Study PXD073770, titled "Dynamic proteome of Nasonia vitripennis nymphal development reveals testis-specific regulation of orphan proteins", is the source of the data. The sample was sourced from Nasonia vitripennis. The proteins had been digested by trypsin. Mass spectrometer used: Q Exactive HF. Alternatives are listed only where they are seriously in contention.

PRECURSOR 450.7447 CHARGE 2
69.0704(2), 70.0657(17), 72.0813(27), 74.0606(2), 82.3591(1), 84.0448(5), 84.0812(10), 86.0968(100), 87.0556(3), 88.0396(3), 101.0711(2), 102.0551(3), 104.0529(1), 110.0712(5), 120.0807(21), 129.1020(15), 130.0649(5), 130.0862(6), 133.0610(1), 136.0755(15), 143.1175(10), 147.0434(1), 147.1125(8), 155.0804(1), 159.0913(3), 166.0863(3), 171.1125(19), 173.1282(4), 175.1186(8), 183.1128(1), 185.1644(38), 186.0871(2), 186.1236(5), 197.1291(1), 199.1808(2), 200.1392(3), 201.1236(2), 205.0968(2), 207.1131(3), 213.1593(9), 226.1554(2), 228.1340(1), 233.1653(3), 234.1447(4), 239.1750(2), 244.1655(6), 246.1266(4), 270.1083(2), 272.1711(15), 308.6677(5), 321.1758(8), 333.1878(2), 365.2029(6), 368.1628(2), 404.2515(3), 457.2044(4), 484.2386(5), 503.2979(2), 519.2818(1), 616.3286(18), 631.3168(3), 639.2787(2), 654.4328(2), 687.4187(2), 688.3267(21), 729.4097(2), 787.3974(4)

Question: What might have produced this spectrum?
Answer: IVGFYSSK - very high

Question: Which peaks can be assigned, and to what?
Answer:
Imm-V: 72.0813
Imm-K-NH3: 84.0812
Imm-L/I: 86.0968
Imm-F: 120.0807
y1-H2O: 129.1020
y1-NH3: 130.0862
Imm-Y: 136.0755
y1: 147.1125
a2: 185.1644
int GF: 205.0968
b2: 213.1593
y2: 234.1447
y3: 321.1758
int GFY: 368.1628
y4: 484.2386
y6: 688.3267
y7: 787.3974